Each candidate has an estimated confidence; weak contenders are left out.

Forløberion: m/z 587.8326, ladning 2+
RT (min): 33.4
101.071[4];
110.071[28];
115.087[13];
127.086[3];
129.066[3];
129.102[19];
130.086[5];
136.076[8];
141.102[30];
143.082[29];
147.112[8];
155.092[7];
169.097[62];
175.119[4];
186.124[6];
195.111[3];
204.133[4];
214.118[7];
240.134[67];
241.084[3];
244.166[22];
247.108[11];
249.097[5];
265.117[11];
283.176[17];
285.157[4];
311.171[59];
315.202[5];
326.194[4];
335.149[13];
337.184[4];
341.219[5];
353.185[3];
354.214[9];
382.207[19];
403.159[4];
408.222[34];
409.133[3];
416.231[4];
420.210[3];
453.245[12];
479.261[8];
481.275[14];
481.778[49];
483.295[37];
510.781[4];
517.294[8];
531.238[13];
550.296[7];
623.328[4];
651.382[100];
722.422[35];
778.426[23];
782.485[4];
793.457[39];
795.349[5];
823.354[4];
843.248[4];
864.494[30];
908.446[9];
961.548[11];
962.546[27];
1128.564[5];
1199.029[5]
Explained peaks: 651.38 -> y7; 240.13 -> int AAP; 169.10 -> int AP; 311.17 -> b4; 793.46 -> y9; 483.30 -> y5; 722.42 -> y8; 408.22 -> int PAAAP; 141.10 -> int AP-CO; 864.49 -> y10; 143.08 -> b2; 244.17 -> y2; 129.10 -> y1-H2O; 382.21 -> b5; 283.18 -> a4; 481.28 -> y11^2; 115.09 -> a2; 453.25 -> b6; 961.55 -> y11; 354.21 -> a5; 479.26 -> int PAAAPA; 147.11 -> y1; 214.12 -> b3; 186.12 -> a3; 130.09 -> y1-NH3; 315.20 -> y3; 326.19 -> y7^2; 337.18 -> int APAP
Proposed peptides:
1. AAAPAAAPAPAAPK (99%)
Elemental formula: C53H87N15O15; Calculated monoisotopic mass: 1173.6506 Da; Mass error: +0.0 ppm; Explained intensity: 70%; Cleavages seen: 10 of 13; Species: Drosophila melanogaster; Residues whose order the peaks leave open: P8-A9, P10-A11

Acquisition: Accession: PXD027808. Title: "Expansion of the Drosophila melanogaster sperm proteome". The origin of the sample is Drosophila melanogaster. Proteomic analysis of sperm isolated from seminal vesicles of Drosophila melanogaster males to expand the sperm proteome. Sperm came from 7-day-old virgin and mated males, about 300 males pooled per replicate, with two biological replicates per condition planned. Sample details: strain: w1118; material: sperm from seminal vesicles; time: 7 days old; medium: cornmeal medium. Digestion protease: trypsin. Spectrometer: Q Exactive.